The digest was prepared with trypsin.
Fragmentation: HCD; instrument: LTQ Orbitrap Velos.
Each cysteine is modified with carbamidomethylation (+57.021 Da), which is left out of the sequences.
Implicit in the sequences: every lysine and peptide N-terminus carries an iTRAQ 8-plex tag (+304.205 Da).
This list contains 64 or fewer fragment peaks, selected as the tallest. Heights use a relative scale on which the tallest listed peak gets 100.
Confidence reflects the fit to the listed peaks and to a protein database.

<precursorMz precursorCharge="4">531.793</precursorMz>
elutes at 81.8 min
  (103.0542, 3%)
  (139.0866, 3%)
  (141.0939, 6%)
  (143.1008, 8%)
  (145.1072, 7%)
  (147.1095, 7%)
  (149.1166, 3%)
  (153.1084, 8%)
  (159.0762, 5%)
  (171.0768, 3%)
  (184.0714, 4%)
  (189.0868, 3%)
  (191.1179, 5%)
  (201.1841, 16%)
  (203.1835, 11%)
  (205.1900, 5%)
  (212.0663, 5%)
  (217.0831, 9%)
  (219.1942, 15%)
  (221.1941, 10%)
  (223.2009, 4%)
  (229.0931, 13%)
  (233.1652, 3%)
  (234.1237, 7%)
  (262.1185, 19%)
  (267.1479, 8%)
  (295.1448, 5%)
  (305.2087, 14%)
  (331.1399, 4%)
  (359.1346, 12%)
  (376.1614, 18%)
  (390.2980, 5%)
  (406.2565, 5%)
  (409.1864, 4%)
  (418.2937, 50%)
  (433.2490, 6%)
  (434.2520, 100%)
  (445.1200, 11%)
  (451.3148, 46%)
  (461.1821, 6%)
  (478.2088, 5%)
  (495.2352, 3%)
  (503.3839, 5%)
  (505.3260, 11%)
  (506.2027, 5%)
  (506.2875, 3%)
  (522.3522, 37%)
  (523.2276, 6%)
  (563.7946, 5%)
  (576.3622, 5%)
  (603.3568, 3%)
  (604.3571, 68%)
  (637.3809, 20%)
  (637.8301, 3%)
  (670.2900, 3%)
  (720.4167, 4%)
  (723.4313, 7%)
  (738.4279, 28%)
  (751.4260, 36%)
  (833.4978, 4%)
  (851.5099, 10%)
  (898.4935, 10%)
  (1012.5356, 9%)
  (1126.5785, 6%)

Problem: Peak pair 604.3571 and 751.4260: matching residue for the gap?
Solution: Gap of 147.0689 observed, consistent with residue mass 147.0684 for phenylalanine (F).

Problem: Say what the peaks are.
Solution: y1 at 451.31 | y2 at 522.35 | y3 at 637.38 | y4 at 738.43 | y5 at 851.51 | b1 at 434.25 | b3 at 604.36 | b4 at 751.43 | b5 at 898.49 | b6 at 1012.54 | b7 at 1126.58 | y4-H2O at 720.42 | y5-H2O at 833.50 | a1 at 406.26 | a2 at 505.33 | a3 at 576.36 | a4 at 723.43 | internal TD-CO at 189.09 | internal TD at 217.08 | internal NN at 229.09 | internal FN-CO at 234.12 | internal FN at 262.12 | internal FF-CO at 267.15 | internal FF at 295.14 | internal FNN at 376.16 | internal FFN at 409.19 | internal FFNN at 523.23 | cleaved tag at 305.21

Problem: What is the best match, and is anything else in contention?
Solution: EVAFFNNFLTDAK
Probability correct: 99%